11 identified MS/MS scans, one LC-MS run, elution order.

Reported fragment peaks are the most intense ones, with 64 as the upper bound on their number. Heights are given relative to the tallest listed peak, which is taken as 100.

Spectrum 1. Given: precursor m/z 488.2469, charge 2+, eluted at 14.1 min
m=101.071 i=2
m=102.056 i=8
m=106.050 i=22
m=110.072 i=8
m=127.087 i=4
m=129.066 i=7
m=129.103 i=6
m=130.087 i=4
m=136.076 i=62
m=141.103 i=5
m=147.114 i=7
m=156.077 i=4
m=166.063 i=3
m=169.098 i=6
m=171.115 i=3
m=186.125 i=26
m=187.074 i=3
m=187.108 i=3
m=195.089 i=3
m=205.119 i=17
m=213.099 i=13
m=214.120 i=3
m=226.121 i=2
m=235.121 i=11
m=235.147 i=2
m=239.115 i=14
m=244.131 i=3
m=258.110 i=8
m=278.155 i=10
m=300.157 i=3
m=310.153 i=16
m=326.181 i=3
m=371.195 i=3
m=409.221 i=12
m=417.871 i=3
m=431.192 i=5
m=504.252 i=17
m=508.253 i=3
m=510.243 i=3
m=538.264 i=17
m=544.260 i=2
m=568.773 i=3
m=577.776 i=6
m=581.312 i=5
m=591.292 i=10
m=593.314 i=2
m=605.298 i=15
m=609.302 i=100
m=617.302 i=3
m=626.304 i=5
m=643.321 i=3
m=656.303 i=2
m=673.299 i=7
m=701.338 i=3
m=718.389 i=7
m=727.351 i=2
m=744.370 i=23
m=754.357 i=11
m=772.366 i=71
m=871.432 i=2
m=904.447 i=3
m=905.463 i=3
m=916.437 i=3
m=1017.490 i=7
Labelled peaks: 147.11 [y1] | 278.16 [y2] | 504.25 [y4] | 605.30 [y5] | 718.39 [y6] | 904.45 [y8] | 129.07 [b2] | 258.11 [b3] | 371.20 [b4] | 129.10 [y1-H2O] | 130.09 [y1-NH3] | 101.07 [a2] | 102.06 [imm. E]
Possible identities:
* AGEITPEMK - 0.90

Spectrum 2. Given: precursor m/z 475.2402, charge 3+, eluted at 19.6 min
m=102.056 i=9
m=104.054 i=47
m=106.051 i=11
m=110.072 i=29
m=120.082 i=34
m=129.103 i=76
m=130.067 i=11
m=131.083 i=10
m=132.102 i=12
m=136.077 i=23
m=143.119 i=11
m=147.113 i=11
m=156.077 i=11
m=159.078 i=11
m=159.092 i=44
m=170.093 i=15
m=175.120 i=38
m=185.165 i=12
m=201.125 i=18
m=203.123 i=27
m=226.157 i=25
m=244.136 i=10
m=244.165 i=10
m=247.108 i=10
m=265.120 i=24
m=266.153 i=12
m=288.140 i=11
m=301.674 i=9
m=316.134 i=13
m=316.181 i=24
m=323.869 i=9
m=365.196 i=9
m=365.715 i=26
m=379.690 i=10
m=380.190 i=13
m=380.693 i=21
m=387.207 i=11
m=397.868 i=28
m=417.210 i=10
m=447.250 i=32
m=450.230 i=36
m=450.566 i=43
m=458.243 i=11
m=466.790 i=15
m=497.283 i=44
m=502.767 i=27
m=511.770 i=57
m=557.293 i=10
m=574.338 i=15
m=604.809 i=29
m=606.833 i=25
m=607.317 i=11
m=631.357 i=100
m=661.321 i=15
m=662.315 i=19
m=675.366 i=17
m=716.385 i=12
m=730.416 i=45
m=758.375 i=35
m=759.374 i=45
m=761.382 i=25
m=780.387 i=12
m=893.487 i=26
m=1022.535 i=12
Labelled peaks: 175.12 [y1] | 574.34 [y5] | 631.36 [y6] | 316.18 [y6^2] | 730.42 [y7] | 365.72 [y7^2] | 893.49 [y8] | 447.25 [y8^2] | 1022.54 [y9] | 511.77 [y9^2] | 604.81 [y10^2] | 502.77 [y9-H2O^2] | 102.06 [imm. E] | 136.08 [imm. Y] | 159.09 [imm. W]
Possible identities:
* GGTWEYVGGKVDR - 0.99

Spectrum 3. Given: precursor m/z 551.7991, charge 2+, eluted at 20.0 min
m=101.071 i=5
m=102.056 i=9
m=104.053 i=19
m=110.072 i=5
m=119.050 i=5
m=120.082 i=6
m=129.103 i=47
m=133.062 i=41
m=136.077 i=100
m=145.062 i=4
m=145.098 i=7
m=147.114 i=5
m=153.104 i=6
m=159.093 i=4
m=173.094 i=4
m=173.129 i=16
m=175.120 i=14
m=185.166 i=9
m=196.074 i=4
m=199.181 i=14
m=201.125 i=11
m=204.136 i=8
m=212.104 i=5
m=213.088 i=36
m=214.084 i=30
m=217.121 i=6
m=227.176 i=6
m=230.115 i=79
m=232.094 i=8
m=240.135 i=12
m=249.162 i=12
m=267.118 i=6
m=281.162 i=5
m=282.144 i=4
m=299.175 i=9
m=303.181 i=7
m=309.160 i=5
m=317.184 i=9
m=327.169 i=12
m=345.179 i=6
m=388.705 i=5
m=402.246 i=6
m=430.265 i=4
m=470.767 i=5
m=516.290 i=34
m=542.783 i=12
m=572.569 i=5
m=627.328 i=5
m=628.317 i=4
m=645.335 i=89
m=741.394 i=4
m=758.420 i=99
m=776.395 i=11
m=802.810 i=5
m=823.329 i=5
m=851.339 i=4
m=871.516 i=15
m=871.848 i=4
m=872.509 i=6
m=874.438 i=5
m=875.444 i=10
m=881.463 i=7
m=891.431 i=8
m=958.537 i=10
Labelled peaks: 175.12 [y1] | 303.18 [y2] | 402.25 [y3] | 516.29 [y4] | 645.34 [y5] | 758.42 [y6] | 871.52 [y7] | 958.54 [y8] | 145.06 [b2] | 232.09 [b3] | 345.18 [b4] | 627.33 [y5-H2O] | 628.32 [y5-NH3] | 741.39 [y6-NH3] | 470.77 [y8-H2O^2] | 214.08 [b3-H2O] | 327.17 [b4-H2O] | 317.18 [a4] | 101.07 [imm. Q] | 102.06 [imm. E]
Possible identities:
* GSSLLENVQR - 0.99

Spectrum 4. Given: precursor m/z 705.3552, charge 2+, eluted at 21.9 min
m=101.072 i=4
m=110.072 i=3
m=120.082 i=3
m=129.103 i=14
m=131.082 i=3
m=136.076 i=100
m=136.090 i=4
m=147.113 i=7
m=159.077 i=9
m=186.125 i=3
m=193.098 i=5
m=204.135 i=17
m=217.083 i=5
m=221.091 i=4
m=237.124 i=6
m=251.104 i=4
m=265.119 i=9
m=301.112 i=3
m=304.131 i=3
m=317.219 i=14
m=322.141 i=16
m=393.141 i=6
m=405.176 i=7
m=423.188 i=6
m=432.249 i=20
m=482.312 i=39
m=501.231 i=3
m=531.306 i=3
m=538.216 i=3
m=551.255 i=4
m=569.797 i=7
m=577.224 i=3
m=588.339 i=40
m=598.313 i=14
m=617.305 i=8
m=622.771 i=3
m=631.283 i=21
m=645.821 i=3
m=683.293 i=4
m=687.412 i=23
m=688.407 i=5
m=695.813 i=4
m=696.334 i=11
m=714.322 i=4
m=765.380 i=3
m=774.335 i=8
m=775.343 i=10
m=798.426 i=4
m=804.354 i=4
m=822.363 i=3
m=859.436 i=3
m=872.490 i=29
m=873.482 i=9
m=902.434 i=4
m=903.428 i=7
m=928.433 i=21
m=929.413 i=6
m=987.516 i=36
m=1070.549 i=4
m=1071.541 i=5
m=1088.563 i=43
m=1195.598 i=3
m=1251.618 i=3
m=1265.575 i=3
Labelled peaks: 147.11 [y1] | 204.14 [y2] | 317.22 [y3] | 432.25 [y4] | 588.34 [y6] | 687.41 [y7] | 872.49 [y9] | 987.52 [y10] | 1088.56 [y11] | 1251.62 [y12] | 159.08 [b2] | 322.14 [b3] | 423.19 [b4] | 538.22 [b5] | 822.36 [b8] | 129.10 [y1-H2O] | 186.13 [y2-H2O] | 1070.55 [y11-H2O] | 1071.54 [y11-NH3] | 617.31 [y12-H2O^2] | 645.82 [y13-H2O^2] | 304.13 [b3-H2O] | 405.18 [b4-H2O] | 577.22 [b6-H2O] | 804.35 [b8-H2O] | 131.08 [a2] | 193.10 [int GY-CO] | 217.08 [int TD] | 221.09 [int GY] | 237.12 [int YT-CO] | 265.12 [int YT] | 101.07 [imm. Q] | 136.08 [imm. Y]
Possible identities:
* TGYTDGQVGVDLGK - 0.99

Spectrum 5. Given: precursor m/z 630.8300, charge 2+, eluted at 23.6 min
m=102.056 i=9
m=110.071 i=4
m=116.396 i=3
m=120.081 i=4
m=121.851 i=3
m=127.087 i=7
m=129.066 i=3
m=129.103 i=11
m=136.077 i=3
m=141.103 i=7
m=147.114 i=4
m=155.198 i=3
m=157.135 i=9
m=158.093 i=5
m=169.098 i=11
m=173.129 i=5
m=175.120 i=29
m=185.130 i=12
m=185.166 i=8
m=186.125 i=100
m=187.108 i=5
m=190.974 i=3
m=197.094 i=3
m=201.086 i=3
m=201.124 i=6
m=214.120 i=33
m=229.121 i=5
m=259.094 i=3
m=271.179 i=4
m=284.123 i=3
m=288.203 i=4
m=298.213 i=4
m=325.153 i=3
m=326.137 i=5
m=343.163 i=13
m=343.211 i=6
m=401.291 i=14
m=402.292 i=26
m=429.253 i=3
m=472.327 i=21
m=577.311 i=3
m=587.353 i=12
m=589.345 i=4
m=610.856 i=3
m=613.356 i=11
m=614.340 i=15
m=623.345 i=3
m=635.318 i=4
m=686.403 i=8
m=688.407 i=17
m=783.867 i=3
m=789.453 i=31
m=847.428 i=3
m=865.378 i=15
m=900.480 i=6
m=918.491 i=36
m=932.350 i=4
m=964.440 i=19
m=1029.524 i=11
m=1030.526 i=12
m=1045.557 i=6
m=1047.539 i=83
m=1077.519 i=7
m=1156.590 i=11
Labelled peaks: 175.12 [y1] | 288.20 [y2] | 401.29 [y3] | 472.33 [y4] | 587.35 [y5] | 688.41 [y6] | 789.45 [y7] | 918.49 [y8] | 1047.54 [y9] | 214.12 [b2] | 343.16 [b3] | 158.09 [y1-NH3] | 271.18 [y2-NH3] | 900.48 [y8-H2O] | 1029.52 [y9-H2O] | 197.09 [b2-NH3] | 325.15 [b3-H2O] | 326.14 [b3-NH3] | 186.13 [a2] | 157.14 [int AL-CO] | 185.13 [int AL] | 201.12 [int VE-CO] | 229.12 [int VE] | 259.09 [int EE] | 298.21 [int ALI] | 102.06 [imm. E] | 1030.53 [y9-H2O isotope]
Possible identities:
* NVEETTDALIR - 0.99

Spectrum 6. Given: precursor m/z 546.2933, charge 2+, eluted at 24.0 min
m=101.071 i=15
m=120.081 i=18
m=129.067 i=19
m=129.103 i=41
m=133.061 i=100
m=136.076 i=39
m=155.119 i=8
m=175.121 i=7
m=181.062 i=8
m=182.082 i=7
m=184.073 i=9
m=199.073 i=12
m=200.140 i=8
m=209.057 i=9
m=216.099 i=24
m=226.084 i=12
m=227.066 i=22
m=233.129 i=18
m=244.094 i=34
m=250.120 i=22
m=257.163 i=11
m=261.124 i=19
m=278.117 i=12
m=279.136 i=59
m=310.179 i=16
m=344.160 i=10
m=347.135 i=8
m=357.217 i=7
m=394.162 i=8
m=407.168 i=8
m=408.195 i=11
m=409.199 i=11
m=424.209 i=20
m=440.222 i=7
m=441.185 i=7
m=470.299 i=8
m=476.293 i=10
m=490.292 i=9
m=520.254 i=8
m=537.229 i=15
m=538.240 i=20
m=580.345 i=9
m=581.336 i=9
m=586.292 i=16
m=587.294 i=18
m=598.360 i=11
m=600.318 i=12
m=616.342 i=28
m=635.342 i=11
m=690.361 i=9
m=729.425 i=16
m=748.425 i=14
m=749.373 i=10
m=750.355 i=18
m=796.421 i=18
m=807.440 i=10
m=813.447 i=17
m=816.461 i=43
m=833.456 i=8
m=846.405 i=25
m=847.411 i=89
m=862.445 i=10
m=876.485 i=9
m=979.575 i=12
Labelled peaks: 182.08 [y1] | 279.14 [y2] | 394.16 [y3] | 635.34 [y5] | 748.43 [y6] | 876.49 [y7] | 216.10 [b2] | 344.16 [b3] | 813.45 [b7] | 261.12 [y2-H2O] | 199.07 [b2-NH3] | 796.42 [b7-NH3] | 357.22 [int KLD] | 470.30 [int LKLD] | 101.07 [imm. Q] | 136.08 [imm. Y]
Possible identities:
* TNQLKLDPY - 0.99

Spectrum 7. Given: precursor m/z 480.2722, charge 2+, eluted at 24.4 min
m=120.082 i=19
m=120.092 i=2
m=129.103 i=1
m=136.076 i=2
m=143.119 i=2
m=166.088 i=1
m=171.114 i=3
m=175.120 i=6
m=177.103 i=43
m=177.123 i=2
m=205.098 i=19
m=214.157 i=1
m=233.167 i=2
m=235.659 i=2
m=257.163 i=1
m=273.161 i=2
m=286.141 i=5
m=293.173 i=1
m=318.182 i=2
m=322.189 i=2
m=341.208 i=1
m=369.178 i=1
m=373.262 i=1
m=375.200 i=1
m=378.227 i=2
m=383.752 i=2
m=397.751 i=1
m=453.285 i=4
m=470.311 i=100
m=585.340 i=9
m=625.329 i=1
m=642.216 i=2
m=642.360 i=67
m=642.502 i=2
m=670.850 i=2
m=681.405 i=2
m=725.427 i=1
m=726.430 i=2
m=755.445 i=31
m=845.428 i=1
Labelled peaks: 175.12 [y1] | 373.26 [y3] | 470.31 [y4] | 235.66 [y4^2] | 585.34 [y5] | 293.17 [y5^2] | 642.36 [y6] | 755.45 [y7] | 378.23 [y7^2] | 205.10 [b2] | 318.18 [b3] | 257.16 [y2-NH3] | 453.29 [y4-NH3] | 625.33 [y6-NH3] | 177.10 [a2] | 143.12 [int IG-CO] | 171.11 [int IG] | 286.14 [int IGD] | 369.18 [int GDPV] | 120.08 [imm. F]
Possible identities:
* GFIGDPVVR - 0.99

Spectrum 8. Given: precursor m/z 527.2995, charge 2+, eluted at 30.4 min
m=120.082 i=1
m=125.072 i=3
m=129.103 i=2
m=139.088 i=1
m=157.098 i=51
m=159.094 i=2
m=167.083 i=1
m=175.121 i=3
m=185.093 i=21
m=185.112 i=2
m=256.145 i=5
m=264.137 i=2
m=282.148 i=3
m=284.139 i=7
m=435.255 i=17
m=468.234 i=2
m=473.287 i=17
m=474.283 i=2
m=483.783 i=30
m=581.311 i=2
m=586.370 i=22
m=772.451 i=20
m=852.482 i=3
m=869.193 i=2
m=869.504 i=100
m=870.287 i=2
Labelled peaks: 175.12 [y1] | 473.29 [y4] | 586.37 [y5] | 772.45 [y6] | 869.50 [y7] | 435.26 [y7^2] | 483.78 [y8^2] | 185.09 [b2] | 282.15 [b3] | 581.31 [b5] | 852.48 [y7-NH3] | 167.08 [b2-H2O] | 264.14 [b3-H2O] | 157.10 [a2] | 256.15 [int PW-CO] | 284.14 [int PW] | 159.09 [imm. W]
Possible identities:
* SPPWLGQLR - 0.99

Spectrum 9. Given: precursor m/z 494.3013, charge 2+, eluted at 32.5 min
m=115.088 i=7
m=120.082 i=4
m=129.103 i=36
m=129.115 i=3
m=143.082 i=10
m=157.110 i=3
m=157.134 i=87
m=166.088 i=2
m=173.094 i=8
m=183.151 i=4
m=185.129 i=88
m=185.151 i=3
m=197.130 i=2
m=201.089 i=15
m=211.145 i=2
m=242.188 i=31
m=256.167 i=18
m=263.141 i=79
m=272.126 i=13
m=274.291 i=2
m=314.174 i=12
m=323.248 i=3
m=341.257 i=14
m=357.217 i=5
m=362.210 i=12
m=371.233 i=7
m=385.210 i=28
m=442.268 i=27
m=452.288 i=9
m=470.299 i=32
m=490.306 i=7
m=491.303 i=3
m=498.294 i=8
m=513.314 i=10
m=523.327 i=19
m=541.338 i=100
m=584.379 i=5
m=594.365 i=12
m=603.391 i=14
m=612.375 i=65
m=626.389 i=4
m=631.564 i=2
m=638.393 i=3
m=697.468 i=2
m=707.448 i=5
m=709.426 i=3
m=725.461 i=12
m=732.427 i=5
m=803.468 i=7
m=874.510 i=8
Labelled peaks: 166.09 [y1] | 263.14 [y2] | 362.21 [y3] | 490.31 [y4] | 603.39 [y5] | 732.43 [y6] | 803.47 [y7] | 874.51 [y8] | 185.13 [b2] | 256.17 [b3] | 385.21 [b4] | 498.29 [b5] | 626.39 [b6] | 725.46 [b7] | 707.45 [b7-H2O] | 157.13 [a2] | 357.22 [a4] | 470.30 [a5] | 697.47 [a7] | 115.09 [int AA-CO] | 143.08 [int AA] | 173.09 [int AE-CO] | 197.13 [int VP] | 201.09 [int AE] | 242.19 [int LK] | 272.13 [int AAE] | 314.17 [int AEL] | 341.26 [int LKV] | 371.23 [int ELK] | 442.27 [int AELK] | 120.08 [imm. F]
Possible identities:
* IAAELKVPF - 0.99

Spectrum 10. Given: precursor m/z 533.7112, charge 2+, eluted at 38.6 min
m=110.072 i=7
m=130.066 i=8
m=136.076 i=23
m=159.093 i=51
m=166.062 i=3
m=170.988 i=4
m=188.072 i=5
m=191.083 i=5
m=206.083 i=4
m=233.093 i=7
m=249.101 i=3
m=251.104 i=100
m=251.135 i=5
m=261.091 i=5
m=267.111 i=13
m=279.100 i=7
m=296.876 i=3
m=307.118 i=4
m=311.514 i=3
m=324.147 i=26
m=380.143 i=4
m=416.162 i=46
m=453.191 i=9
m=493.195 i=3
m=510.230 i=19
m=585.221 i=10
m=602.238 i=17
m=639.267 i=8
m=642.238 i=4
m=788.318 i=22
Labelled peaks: 416.16 [y3] | 602.24 [y4] | 279.10 [b2] | 788.32 [b5] | 261.09 [b2-H2O] | 251.10 [a2] | 324.15 [int WH] | 453.19 [int WHE] | 639.27 [int WWHE] | 110.07 [imm. H] | 136.08 [imm. Y] | 159.09 [imm. W]
Possible identities:
* DYWWHEM - 0.95

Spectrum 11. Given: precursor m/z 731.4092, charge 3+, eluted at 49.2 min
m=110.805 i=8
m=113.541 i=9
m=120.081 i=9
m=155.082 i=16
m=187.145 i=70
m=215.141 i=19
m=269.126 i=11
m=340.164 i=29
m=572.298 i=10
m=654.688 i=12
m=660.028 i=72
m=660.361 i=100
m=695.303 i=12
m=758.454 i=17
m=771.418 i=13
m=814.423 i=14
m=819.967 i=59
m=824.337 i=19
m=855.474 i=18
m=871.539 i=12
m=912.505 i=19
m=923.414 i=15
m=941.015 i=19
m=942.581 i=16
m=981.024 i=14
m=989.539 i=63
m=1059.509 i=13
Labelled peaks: 758.45 [y6] | 871.54 [y7] | 942.58 [y8] | 771.42 [y13^2] | 819.97 [y14^2] | 855.47 [y15^2] | 912.51 [y16^2] | 941.02 [y17^2] | 989.54 [y18^2] | 660.03 [y18^3] | 215.14 [b2] | 981.02 [y18-NH3^2] | 187.15 [a2] | 155.08 [int PG] | 269.13 [int PGN] | 340.16 [int PGNA] | 660.36 [y18^3 isotope]
Possible identities:
* TLPGNAPEEEVLALIDRLNK - 0.90

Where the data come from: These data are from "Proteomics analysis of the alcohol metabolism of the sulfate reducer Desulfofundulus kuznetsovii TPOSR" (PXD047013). Taxon: Desulfofundulus sp. TPOSR. Experimental condition: strain: TPOSR (DSM 110707); genome: GCF_011393055.1; material: cells; treatment: methanol (20 mM) as electron donor; time: mid-exponential phase. The digestion used trypsin. Fragmentation was carried out by HCD, with Orbitrap Exploris 480 as the instrument.